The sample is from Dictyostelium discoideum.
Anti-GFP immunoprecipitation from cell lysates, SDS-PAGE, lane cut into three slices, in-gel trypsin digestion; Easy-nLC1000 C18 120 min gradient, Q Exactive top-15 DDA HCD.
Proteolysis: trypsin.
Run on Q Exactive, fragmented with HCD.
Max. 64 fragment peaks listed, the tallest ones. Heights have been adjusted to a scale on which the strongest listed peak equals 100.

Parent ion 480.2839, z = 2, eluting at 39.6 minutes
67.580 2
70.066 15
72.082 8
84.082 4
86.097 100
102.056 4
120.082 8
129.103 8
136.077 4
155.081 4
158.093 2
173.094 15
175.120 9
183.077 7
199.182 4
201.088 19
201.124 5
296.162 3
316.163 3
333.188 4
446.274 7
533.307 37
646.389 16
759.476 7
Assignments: imm. L/I at 86.097 | y5+ at 533.307 | b2+ at 201.088 | y6+ at 646.389 | a2+ at 173.094 | y1+ at 175.120 | y7+ at 759.476 | b2-H2O+ at 183.077 | y4+ at 446.274 | LS internal at 201.124 | y3+ at 333.188 | a1+ at 102.056 | b3-H2O+ at 296.162 | y3-NH3+ at 316.163 | y1-NH3+ at 158.093
Interpretation: EALLSLSAR
Estimated probability: 99%
Formula: C41H74N12O14
Calculated monoisotopic mass: 958.5447 Da
Matched intensity: 81%
Bond coverage: 6 of 8
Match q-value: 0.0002
Neutral mass: 958.553 Da
Order not shown by the fragments: E1-A2, S7-A8